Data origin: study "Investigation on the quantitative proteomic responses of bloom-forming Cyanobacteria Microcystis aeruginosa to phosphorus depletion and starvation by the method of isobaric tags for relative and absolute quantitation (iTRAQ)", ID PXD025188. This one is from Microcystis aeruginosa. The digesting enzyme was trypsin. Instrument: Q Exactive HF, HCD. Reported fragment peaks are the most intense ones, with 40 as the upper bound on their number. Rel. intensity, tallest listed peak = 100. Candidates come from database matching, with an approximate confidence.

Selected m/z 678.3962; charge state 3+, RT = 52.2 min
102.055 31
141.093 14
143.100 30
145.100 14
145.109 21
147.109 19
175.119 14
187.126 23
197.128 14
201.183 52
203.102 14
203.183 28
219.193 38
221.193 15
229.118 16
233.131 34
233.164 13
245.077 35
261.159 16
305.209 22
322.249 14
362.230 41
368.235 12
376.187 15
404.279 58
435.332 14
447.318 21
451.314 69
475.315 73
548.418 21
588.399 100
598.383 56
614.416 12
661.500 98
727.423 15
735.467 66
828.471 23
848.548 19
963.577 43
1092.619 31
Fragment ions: {"588.399": "b3", "475.315": "b2", "451.314": "y1", "735.467": "b4", "598.383": "y2", "963.577": "b6", "362.230": "b1", "245.077": "DE internal", "1092.619": "b7", "102.055": "immonium E", "828.471": "y4", "305.209": "intact tag", "447.318": "a2", "848.548": "b5", "229.118": "LD internal", "261.159": "LF internal", "727.423": "y3", "376.187": "FLD internal", "233.164": "LF-28 internal"}
First choice: [iTRAQ8plex]-GILFLDELTEFK[iTRAQ8plex]
Confidence: 0.99
Formula: C82[13C]14H153N19[15N]2O26
Calculated mass: 2032.1706 Da
Explained intensity: 56%
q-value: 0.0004
Protein: Competence protein ComM homolog (comM, B0JW86)
Measured neutral mass: 2032.167 Da